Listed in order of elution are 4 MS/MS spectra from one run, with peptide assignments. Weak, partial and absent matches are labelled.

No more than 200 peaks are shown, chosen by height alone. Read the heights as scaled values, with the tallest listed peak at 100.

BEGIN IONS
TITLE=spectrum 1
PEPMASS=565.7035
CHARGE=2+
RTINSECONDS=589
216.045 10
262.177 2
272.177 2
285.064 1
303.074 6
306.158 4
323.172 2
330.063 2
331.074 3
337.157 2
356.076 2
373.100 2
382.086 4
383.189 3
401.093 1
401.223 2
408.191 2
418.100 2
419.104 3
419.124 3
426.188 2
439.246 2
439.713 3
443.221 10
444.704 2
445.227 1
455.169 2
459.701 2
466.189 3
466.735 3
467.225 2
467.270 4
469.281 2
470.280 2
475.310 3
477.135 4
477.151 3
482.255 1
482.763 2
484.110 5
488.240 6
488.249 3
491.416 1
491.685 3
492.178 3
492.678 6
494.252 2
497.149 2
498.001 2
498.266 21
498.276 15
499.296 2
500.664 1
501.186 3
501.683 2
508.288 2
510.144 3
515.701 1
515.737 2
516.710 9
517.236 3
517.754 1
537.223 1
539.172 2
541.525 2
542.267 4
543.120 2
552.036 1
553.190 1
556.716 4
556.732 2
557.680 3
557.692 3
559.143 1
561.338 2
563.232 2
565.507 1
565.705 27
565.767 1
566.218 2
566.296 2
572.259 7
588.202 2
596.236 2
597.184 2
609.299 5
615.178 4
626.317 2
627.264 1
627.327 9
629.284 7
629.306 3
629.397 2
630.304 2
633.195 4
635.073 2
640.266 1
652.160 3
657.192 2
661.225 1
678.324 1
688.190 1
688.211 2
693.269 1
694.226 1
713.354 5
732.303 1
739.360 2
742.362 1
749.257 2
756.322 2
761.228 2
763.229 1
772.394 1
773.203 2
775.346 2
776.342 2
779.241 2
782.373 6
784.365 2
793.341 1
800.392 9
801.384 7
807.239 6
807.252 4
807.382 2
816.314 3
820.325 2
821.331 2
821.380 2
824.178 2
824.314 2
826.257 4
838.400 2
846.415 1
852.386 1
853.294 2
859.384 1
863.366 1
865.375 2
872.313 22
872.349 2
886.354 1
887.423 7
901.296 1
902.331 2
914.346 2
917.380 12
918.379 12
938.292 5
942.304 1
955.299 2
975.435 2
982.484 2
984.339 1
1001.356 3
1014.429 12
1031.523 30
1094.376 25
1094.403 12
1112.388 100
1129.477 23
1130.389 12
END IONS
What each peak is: 306.158 = y2 +MR | 443.221 = y3 +H | 572.259 = y4 +E | 629.284 = y5 +G | 872.313 = y6 +Y(ph) | 1001.356 = y7 +E | 501.186 = y7++ | 559.143 = b4 | 688.190 = b5 +E | 426.188 = y3-NH3 | 984.339 = y7-NH3 | 492.178 = y7-H2O++ | 484.110 = b3-H2O | 807.239 = b6-H2O | 938.292 = b7-H2O | 516.710 = precursor-H3PO4++ | 565.705 = precursor++ | 501.683 = y7++ isotope
Assignment: EEY(ph)GEHMR [90%]

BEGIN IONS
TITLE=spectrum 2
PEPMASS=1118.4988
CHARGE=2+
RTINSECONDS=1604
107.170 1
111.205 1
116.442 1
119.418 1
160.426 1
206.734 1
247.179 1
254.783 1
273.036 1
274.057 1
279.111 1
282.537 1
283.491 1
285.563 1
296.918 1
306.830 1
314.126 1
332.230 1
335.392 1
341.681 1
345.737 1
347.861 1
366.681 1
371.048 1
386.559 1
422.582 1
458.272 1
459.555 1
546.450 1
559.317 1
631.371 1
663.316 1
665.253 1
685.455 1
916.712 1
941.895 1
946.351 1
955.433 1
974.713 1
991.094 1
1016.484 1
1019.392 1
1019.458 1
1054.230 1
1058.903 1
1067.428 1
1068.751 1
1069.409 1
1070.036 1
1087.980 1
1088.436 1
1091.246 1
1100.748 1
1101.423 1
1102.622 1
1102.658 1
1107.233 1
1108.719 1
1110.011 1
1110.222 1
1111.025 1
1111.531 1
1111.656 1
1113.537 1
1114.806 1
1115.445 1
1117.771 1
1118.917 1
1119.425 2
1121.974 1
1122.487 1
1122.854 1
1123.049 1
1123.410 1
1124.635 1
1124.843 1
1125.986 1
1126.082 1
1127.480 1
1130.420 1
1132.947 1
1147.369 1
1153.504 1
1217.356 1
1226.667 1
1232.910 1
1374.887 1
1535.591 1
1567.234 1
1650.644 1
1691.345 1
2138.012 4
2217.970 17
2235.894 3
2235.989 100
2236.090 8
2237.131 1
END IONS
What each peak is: 458.272 = y4 | 559.317 = y5 +T | 1153.504 = b11 | 2235.989 = precursor
Assignment: EAGLSQSHDDLS(ph)NATATPSVR [15%]; else EAGLSQS(ph)HDDLSNATATPSVR [15%]; else EAGLSQSHDDLSNAT(ph)ATPSVR [10%]; else EAGLS(ph)QSHDDLSNATATPSVR [10%]
Positional isomers that this scan does not fully resolve.

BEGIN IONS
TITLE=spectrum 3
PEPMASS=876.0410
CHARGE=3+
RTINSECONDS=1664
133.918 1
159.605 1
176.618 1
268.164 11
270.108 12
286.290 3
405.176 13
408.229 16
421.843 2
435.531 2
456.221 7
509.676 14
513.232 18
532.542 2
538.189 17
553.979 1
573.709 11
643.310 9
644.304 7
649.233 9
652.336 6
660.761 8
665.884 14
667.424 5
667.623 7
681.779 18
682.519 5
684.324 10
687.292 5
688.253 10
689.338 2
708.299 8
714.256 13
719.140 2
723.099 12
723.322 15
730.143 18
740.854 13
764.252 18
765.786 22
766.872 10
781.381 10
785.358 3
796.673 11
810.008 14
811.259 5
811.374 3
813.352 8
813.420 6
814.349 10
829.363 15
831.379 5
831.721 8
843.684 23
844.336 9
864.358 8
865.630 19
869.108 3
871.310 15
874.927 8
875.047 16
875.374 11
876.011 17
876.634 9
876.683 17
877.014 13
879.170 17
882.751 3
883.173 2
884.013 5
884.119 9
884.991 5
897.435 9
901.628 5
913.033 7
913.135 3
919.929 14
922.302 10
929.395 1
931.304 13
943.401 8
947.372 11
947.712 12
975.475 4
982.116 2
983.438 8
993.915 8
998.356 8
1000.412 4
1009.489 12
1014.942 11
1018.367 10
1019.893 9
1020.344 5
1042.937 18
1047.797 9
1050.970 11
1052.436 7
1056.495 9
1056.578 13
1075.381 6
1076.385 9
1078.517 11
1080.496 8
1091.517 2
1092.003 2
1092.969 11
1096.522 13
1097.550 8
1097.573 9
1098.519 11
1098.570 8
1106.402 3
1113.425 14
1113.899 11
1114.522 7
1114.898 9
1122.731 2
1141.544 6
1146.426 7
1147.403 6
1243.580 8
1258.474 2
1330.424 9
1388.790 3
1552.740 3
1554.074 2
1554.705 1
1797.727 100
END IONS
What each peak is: 1018.367 = y9 | 509.676 = y9++ | 1075.381 = y10 +G | 538.189 = y10++ | 1146.426 = y11 +A | 573.709 = y11++ | 765.786 = y15++ | 1797.727 = y18 +PGI | 643.310 = b7 | 829.363 = b9 +GE | 983.438 = b11 +PG | 1096.522 = b12 +I | 943.401 = y20-H3PO4++ | 270.108 = b3-H2O | 1078.517 = b12-H2O | 268.164 = internal PGI | 513.232 = internal PTGEAG
Assignment: GTEAGQVGEPGIPTGEAGPSC(cam)S(ph)SASDK [30%]; else GTEAGQVGEPGIPTGEAGPSC(cam)SS(ph)ASDK [25%]; else GTEAGQVGEPGIPTGEAGPS(ph)C(cam)SSASDK [15%]; else GTEAGQVGEPGIPTGEAGPSC(cam)SSAS(ph)DK [15%]
Positional isomers that this scan does not fully resolve.

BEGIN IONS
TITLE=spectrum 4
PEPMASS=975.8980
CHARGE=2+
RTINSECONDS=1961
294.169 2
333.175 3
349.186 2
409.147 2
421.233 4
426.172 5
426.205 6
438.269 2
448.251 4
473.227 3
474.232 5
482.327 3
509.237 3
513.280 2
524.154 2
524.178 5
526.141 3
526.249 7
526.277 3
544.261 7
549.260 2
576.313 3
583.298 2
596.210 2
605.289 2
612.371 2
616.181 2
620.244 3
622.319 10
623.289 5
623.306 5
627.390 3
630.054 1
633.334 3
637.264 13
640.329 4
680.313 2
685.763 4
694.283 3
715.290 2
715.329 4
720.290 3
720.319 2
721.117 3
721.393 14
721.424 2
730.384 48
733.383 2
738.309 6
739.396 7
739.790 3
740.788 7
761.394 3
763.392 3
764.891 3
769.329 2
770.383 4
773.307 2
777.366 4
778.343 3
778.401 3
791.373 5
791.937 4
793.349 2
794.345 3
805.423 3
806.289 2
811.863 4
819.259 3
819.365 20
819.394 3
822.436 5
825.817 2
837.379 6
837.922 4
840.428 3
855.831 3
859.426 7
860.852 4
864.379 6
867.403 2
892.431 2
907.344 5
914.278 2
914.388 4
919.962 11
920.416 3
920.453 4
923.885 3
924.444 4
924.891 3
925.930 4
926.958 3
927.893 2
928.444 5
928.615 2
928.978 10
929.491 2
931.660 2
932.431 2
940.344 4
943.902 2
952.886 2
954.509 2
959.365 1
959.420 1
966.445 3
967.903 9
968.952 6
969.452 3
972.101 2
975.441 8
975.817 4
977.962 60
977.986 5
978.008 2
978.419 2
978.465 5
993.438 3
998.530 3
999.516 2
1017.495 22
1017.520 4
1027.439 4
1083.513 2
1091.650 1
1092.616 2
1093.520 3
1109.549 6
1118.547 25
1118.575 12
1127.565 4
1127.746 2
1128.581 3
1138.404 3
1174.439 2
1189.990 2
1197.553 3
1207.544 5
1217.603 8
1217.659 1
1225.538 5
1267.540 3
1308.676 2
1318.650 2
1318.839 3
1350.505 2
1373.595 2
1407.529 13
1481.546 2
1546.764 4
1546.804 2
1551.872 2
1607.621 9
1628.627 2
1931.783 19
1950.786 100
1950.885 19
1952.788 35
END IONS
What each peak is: 680.313 = y5 | 777.366 = y6 +P | 993.438 = y8 +ES | 1350.505 = y10 +NY(ph) | 1407.529 = y11 +G | 739.790 = y12++ +A | 1607.621 = y13 +E | 860.852 = y14++ +L | 473.227 = b4 | 544.261 = b5 +A | 715.329 = b7 +GN | 1174.439 = b10 +Y(ph)ES | 526.249 = b5-H2O | 940.344 = b8-H2O | 1950.786 = precursor
Assignment: ETLEAGNY(ph)ESPMELC(cam)K [75%]; else ETLEAGNYES(ph)PMELC(cam)K [15%]
Positional isomers that this scan does not fully resolve.

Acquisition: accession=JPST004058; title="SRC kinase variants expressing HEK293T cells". This sample is of Homo sapiens origin. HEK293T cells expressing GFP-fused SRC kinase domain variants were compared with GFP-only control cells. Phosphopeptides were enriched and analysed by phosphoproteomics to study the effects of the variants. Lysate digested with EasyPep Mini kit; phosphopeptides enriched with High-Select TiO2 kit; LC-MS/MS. The protein sample was treated with trypsin for digestion.